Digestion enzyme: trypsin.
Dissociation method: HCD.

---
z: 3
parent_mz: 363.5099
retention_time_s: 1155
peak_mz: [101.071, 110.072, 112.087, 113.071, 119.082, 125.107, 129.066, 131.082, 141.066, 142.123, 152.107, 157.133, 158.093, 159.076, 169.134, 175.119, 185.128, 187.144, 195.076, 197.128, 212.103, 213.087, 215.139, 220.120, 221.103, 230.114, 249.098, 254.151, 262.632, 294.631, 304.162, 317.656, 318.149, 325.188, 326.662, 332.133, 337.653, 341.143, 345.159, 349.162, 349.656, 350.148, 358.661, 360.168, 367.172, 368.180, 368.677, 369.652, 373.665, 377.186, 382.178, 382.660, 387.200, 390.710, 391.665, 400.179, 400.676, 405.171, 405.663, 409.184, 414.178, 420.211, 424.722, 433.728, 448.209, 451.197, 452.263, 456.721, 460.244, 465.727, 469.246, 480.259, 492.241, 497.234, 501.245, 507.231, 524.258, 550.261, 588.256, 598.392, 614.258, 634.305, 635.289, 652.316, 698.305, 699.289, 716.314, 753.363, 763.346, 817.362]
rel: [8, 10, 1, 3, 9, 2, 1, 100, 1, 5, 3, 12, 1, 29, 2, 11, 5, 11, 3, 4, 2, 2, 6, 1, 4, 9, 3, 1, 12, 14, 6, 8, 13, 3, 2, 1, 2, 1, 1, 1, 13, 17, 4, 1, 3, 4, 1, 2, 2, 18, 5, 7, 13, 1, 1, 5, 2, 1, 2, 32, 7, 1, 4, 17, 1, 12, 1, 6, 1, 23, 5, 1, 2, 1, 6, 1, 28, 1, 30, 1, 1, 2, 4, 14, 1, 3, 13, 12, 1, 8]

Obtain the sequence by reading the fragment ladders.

Converting the precursor at m/z 363.5099 (3+) to neutral mass gives 1087.508 Da.

The y-ion series, read from the C-terminus, with a start of 19.018 (water plus a proton):
y1 175.119: +156.101 = R
y2 304.162: +129.043 = E
y3 451.197: +147.035 = M(+15.99)
y4 588.256: +137.059 = H
y5 716.314: +128.058 = Q
y6 817.362: +101.048 = T
MH+ minus the last y ion: 271.15 = residues not identified by this step

Combined: {271.15}TQHM(ox)ER. These steps give only the mass of each gap.

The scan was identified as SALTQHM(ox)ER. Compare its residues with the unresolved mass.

- SAL: calculated 271.153, observed 271.15
Peptide mass: 1087.508 Da (calculated).

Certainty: 99%
Fragment ions:
Q immonium 101.071
H immonium 110.072
R-NH3 immonium 112.087
a2 131.082
b2-H2O 141.066
int. AL-CO 157.133
y1-NH3 158.093
b2 159.076
y1 175.119
int. AL 185.128
int. LT-CO 187.144
int. LT-H2O 197.128
int. TQ-H2O 212.103
int. LT 215.139
int. TQ 230.114
b3-H2O 254.151
y4-CH4SO^2 262.632
y4^2 294.631
y2 304.162
y5-CH4SO^2 326.662
int. TQH-H2O 349.162
y5-H2O^2 349.656
y5-NH3^2 350.148
y5^2 358.661
int. TQH 367.172
y6-CH4SO^2 377.186
y3-CH4SO 387.200
y6-H2O^2 400.179
y6-NH3^2 400.676
y6^2 409.184
y7-CH4SO^2 433.728
y3 451.197
y7-H2O^2 456.721
y7^2 465.727
y8-CH4SO^2 469.246
int. LTQH 480.259
y8-H2O^2 492.241
y8^2 501.245
y4-CH4SO 524.258
y4 588.256
y5-CH4SO 652.316
y5-H2O 698.305
y5-NH3 699.289
y5 716.314
y6-CH4SO 753.363
y6 817.362